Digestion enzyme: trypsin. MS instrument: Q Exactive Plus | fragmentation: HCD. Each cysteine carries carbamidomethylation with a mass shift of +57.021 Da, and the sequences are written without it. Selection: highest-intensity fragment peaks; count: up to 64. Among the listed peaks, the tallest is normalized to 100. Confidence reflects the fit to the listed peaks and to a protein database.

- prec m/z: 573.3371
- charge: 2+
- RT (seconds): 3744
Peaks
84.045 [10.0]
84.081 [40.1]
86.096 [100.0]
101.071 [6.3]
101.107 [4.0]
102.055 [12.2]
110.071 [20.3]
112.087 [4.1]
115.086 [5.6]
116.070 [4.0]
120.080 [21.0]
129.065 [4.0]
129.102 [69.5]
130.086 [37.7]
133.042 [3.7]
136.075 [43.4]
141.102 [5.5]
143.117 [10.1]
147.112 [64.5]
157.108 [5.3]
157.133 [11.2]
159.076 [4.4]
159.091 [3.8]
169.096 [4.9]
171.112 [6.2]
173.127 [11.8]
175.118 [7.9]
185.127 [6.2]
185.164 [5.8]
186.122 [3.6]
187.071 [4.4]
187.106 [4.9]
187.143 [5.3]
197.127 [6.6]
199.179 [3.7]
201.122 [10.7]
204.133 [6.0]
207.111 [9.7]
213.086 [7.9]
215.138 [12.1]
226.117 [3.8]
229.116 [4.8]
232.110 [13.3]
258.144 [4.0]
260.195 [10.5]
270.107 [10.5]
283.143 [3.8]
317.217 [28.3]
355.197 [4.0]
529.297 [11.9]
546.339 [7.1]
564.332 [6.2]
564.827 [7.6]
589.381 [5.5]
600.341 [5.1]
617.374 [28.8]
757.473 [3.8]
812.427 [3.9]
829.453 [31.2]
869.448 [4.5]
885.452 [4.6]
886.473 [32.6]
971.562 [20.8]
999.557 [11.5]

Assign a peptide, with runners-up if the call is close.
* RYILAPN[+0.9840]GLK | 98%

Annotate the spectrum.
147.112  y1
260.195  y2
317.217  y3
529.297  y5
546.339  b4
617.374  b5
829.453  b7
886.473  b8
999.557  b9
129.102  y1-H2O
130.086  y1-NH3
812.427  b7-NH3
869.448  b8-NH3
589.381  a5
971.562  a9
564.332  prec-H2O 2+
564.827  prec-NH3 2+
141.102  int AP-CO
143.117  int GL-CO
157.133  int LA-CO
169.096  int AP
171.112  int GL
185.127  int LA
213.086  int PN[+0.9840]
270.107  int PN[+0.9840]G
84.081  imm K-NH3
86.096  imm L/I
101.107  imm K
112.087  imm R-NH3
136.075  imm Y

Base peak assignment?
m/z 86.096 is labelled imm L/I, which refers to the immonium ion of leucine or isoleucine.

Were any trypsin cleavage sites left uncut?
Cleavage was missed after R1, for a total of 1.